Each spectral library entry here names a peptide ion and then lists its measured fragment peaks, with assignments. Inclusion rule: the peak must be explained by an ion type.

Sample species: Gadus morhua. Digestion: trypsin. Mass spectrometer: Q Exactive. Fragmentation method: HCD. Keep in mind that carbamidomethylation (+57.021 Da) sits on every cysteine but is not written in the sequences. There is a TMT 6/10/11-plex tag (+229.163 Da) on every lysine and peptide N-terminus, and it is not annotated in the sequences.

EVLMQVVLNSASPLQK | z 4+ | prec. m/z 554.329
183.149 20 int PL-CO
184.073 5 int NS-H2O
185.165 5 int VL-CO
202.082 10 int NS
211.144 8 int PL
213.160 5 int VL
228.134 9 int QV
230.170 31 intact tag
244.157 4 y2-NH3++
260.106 7 int MQ
273.119 6 int NSA
297.155 7 int LNS-H2O
315.166 5 int LNS
339.202 5 int PLQ
357.739 13 y4++
359.213 15 b1+
376.275 58 y1+
430.286 5 a2+
458.281 34 b2+
486.324 4 y2-H2O+
487.308 18 y2-NH3+
504.334 73 y2+
543.370 6 a3+
571.365 100 b3+
617.418 22 y3+
702.406 41 b4+
714.471 43 y4+
801.503 16 y5+
802.470 7 a5+
830.464 65 b5+
872.543 4 y6+
929.533 27 b6+
959.573 4 y7+
1028.601 11 b7+
Match confidence: very high, 99%